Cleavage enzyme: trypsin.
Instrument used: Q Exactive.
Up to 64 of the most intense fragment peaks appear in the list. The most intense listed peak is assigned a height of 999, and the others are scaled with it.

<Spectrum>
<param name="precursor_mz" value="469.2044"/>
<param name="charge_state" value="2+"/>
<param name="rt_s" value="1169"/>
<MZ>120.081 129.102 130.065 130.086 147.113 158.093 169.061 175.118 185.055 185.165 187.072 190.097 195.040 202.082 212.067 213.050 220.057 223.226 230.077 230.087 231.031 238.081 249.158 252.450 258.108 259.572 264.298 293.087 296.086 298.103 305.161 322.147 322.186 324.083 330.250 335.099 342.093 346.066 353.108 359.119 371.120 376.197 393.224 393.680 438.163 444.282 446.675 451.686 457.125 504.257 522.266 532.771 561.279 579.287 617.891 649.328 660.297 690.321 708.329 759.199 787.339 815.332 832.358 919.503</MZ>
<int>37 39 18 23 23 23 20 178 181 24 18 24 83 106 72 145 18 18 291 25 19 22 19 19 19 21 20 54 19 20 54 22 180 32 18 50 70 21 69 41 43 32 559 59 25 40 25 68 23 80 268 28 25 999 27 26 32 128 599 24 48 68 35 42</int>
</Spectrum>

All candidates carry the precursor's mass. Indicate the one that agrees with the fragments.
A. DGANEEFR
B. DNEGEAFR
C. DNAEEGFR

DNEGEAFR, listed as B.

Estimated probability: 99%
Fragment annotation: 175.118 y1 +R | 322.186 y2 +F | 393.224 y3 +A | 522.266 y4 +E | 579.287 y5 +G | 708.329 y6 +E | 230.077 b2 +DN | 359.119 b3 +E | 158.093 y1-NH3 | 305.161 y2-NH3 | 376.197 y3-NH3 | 504.257 y4-H2O | 561.279 y5-H2O | 690.321 y6-H2O | 212.067 b2-H2O | 213.050 b2-NH3 | 342.093 b3-NH3 | 202.082 a2 | 169.061 internal EG-H2O | 187.072 internal EG | 258.108 internal GEA | 120.081 immonium F